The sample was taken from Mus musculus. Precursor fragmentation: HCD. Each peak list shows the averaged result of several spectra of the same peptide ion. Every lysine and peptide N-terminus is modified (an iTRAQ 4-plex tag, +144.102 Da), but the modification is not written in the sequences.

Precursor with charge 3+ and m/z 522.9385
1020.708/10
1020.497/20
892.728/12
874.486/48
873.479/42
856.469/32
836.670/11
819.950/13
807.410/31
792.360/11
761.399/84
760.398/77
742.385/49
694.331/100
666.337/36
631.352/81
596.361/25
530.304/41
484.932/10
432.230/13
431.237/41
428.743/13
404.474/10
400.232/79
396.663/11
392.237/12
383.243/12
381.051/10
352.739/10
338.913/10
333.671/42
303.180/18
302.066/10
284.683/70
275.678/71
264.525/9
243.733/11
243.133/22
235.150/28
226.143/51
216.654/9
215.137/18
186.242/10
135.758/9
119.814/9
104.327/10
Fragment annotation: 303.180 -> y2, 431.237 -> y3, 530.304 -> y4, 631.352 -> y5, 760.398 -> y6, 873.479 -> y7, 694.331 -> b5, 807.410 -> b6, 742.385 -> y6-H2O, 400.232 -> b3-H3PO4, 596.361 -> b5-H3PO4, 666.337 -> a5, 215.137 -> internal LE-CO, 243.133 -> internal LE
Candidate sequences:
1. VSS[+79.9663]PVLETVQQR (75%)
2. VS[+79.9663]SPVLETVQQR (25%)
Organism: Mus musculus